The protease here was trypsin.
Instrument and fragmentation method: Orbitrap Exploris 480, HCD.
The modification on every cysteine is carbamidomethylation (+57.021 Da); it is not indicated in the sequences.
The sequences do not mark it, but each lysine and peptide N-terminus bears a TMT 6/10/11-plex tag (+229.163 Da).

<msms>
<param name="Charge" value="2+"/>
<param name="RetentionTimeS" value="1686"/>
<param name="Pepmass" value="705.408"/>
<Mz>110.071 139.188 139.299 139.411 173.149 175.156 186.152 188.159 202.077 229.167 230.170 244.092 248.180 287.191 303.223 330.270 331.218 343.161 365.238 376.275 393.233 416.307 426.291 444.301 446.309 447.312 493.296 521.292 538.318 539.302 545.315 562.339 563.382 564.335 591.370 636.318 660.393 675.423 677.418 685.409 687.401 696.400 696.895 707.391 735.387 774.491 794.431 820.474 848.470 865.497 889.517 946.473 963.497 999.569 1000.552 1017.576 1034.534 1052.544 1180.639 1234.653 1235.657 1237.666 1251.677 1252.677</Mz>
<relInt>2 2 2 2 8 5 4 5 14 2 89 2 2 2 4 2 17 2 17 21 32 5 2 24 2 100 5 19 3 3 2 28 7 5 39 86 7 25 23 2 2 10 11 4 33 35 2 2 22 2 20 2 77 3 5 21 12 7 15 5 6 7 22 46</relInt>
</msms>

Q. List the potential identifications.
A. {"YQDVIDAK": 0.99}

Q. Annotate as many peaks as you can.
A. y1 (376.275); y2 (447.312); y3 (562.339); y4 (675.423); y5 (774.491); y6 (889.517); y7 (1017.576); b1 (393.233); b2 (521.292); b3 (636.318); b4 (735.387); b5 (848.470); b6 (963.497); b7 (1034.534); y3-17 (545.315); y7-18 (999.569); y7-17 (1000.552); b6-17 (946.473); a1 (365.238); a2 (493.296); a4 (707.391); a5 (820.474); precursor-18(2+) (696.400); precursor-17(2+) (696.895); int QD (244.092); int QDV (343.161); whole tag (230.170)

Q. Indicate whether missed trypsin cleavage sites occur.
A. Missed sites: 0.

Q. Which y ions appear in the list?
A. y1, y2, y3, y4, y5, y6 and y7.